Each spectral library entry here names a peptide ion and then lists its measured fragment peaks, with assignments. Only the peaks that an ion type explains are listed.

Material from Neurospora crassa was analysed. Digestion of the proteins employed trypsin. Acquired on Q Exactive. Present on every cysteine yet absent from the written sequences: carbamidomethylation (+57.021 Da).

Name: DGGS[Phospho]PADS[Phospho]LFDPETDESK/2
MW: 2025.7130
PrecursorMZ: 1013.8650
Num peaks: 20
120.08 30 F immonium
129.10 27 y(1)-H2O
141.10 12 int. PA-CO
147.11 18 y(1)
169.10 22 int. PA
234.15 24 y(2)
284.12 18 int. PAD
299.10 13 b(4)-H3PO4
345.18 14 y(3)-H2O
363.19 10 y(3)
396.15 13 b(5)-H3PO4
443.18 14 int. DPET
467.19 23 b(6)-H3PO4
478.21 15 y(4)
579.26 23 y(5)
582.22 12 b(7)-H3PO4
787.35 10 y(7)-H2O
805.36 100 y(7)
920.38 18 y(8)
1067.46 13 y(9)
Reliability: 99%